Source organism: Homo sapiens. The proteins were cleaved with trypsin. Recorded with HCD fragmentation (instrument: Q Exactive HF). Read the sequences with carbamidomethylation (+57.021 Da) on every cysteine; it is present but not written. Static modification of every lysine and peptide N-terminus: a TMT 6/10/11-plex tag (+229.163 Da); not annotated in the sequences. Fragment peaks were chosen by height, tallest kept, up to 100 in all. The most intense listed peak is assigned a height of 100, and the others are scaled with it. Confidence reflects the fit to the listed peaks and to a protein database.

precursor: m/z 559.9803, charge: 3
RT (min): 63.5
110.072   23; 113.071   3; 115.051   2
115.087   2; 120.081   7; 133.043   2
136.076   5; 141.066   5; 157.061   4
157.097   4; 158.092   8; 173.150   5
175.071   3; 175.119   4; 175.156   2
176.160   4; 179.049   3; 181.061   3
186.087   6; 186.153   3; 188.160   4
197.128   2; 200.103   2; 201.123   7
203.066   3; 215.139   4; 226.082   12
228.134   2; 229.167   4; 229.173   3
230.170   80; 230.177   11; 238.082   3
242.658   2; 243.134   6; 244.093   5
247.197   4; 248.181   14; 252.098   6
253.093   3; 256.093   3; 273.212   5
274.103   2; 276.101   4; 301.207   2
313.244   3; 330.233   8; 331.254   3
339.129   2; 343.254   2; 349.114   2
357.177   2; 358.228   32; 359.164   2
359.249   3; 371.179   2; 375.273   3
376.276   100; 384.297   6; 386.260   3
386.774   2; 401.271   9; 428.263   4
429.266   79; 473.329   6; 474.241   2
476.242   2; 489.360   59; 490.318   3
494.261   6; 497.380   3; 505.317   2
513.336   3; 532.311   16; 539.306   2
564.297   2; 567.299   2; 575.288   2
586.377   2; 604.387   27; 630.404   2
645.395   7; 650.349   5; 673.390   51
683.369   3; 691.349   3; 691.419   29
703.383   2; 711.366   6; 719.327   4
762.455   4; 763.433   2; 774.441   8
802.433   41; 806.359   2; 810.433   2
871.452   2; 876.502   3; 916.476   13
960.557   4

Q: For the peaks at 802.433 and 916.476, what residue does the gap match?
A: The spacing of 114.043 matches asparagine (N), whose residue mass is 114.043.

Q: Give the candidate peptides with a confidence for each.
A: QAMLENASDIK, very high

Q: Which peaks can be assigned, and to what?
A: 376.28 = y1 +K; 489.36 = y2 +I; 604.39 = y3 +D; 691.42 = y4 +S; 762.46 = y5 +A; 876.50 = y6 +N; 358.23 = b1 +Q; 429.27 = b2 +A; 673.39 = b4 +ML; 802.43 = b5 +E; 916.48 = b6 +N; 359.25 = y1-NH3; 586.38 = y3-H2O; 330.23 = a1; 401.27 = a2; 532.31 = a3; 645.40 = a4; 774.44 = a5; 158.09 = NA-CO internal; 175.07 = SD-CO internal; 186.09 = NA internal; 203.07 = SD internal; 215.14 = LE-CO internal; 226.08 = EN-H2O internal; 243.13 = LE internal; 244.09 = EN internal; 256.09 = ASD-H2O internal; 274.10 = ASD internal; 357.18 = LEN internal; 230.17 = tag ion

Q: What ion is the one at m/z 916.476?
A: It is b6 at m/z 916.476: the first 6 residues (QAMLEN), charge 1+.

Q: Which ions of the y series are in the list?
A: y1, y2, y3, y4, y5 and y6.

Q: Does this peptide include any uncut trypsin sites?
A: Missed cleavages: none.